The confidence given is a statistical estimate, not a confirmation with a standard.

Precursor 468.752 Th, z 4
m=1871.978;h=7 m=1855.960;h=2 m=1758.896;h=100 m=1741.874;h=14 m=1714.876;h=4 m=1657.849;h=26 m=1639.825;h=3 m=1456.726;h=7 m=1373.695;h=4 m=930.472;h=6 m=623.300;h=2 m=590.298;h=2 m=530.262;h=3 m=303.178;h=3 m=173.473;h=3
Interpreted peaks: 1758.90 = y14 | 1657.85 = y13 | 1741.87 = y14-17 | 1871.98 = p | 930.47 = y8 | 1373.70 = y11 | 1639.83 = y13-18 | 530.26 = y9^2 | 303.18 = y2 | 623.30 = y10^2
Sequence: ITQRKWEAAREAEQR
Confidence: very high, 99%
Modifications: none
Chemical formula: C79H130N28O25
Intensity explained: 90%
Bond coverage: 7 of 14
Order not fixed by the main ion series: Q3-R4, A8-E13, Q14-R15

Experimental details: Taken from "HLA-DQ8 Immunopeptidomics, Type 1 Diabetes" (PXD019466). Source species: Homo sapiens. Sample details: material: B lymphoblastoid cells (EBV-transformed), HLA-DQ8 immunopurified peptides; extract: anti-HLA-DQ immunoaffinity, acid elution. No protease step here; the peptides were measured undigested. The experiment used Orbitrap Fusion as its mass spectrometer.